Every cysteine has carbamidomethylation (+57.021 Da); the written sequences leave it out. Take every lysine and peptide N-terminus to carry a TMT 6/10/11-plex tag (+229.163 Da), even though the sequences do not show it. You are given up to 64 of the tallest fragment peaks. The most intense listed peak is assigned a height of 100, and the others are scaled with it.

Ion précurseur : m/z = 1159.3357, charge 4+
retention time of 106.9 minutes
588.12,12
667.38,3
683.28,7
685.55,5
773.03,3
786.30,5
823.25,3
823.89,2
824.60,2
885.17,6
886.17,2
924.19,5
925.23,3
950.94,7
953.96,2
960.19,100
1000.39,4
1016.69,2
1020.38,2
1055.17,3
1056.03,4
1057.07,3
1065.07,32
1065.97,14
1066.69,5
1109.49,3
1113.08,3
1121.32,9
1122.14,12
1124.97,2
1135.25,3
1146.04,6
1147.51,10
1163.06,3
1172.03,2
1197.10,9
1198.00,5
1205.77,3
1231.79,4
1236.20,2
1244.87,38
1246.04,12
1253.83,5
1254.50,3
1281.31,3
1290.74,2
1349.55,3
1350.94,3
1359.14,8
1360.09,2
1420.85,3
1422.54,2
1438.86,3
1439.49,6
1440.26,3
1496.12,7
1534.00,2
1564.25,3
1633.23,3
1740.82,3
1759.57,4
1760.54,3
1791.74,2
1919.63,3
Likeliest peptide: MNIPTVGIVDTNCNPCLITYPIPGNDDSPQAIQLFCK (0.99)
Modifications: only the fixed ones
Chemical formula: C197[13C]8H327N49[15N]2O62S4
Precursor error: +0.9 ppm
Intensity explained: 52%
Backbone bonds with an ion: 8 of 36
Precursor neutral mass: 4633.314 Da
Peaks accounted for:
ion	m/z
b3	588.12
y3	683.28
b5	786.30
y15++	960.19
y17++ or b17++	1065.07
b18++	1121.32
b19++	1172.03
y19++	1197.10
b20-H2O++ or y20-H2O++	1244.87
b22++	1359.14
y10	1420.85
y23++	1438.86

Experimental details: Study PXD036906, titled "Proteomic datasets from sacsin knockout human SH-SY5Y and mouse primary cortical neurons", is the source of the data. Source organism: Mus musculus. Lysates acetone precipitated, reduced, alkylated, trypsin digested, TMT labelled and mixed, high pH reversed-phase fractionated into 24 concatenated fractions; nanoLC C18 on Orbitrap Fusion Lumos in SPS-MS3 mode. Protein cleavage by trypsin. How were the ions fragmented? By CID. Low-resolution MS/MS; allow 0.5 m/z on fragment masses.